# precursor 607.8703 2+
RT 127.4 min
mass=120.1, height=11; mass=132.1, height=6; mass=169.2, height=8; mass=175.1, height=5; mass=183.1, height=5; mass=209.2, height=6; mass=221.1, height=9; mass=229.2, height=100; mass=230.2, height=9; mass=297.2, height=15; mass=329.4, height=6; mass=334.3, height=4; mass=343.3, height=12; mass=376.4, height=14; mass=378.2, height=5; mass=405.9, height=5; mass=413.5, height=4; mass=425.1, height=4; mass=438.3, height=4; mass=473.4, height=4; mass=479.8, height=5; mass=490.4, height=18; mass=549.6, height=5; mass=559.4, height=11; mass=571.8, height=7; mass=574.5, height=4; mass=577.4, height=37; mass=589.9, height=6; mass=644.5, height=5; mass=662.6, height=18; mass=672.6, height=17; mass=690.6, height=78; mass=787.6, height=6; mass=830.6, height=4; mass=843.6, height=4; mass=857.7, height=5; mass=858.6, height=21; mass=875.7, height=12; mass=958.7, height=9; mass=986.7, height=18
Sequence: [TMT6plex]-LFSLPAQPL - 0.99
Mods: a TMT 6/10/11-plex tag on the N-terminus
Error: -1.1 ppm
Intensity explained: 70%
Backbone bonds with an ion: 8 of 8
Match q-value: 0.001
Protein: Double-strand-break repair protein rad21 homolog (RAD21, O60216)
Residues: 372-380
Organism: Homo sapiens
Neutral mass: 1213.726 Da
Peaks accounted for: 120.1 imm. F; 132.1 y1; 229.2 y2; 343.3 b1; 473.4 b2-NH3; 490.4 b2; 559.4 b3-H2O; 577.4 b3; 662.6 a4; 672.6 b4-H2O; 690.6 b4; 787.6 b5; 830.6 a6; 858.6 b6; 958.7 a7; 986.7 b7

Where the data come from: Organism: Homo sapiens. Digestion of the proteins employed trypsin. Tandem mass spectra were obtained on Orbitrap Fusion by means of HCD fragmentation. The fragment scans are low resolution (about ±0.5 m/z).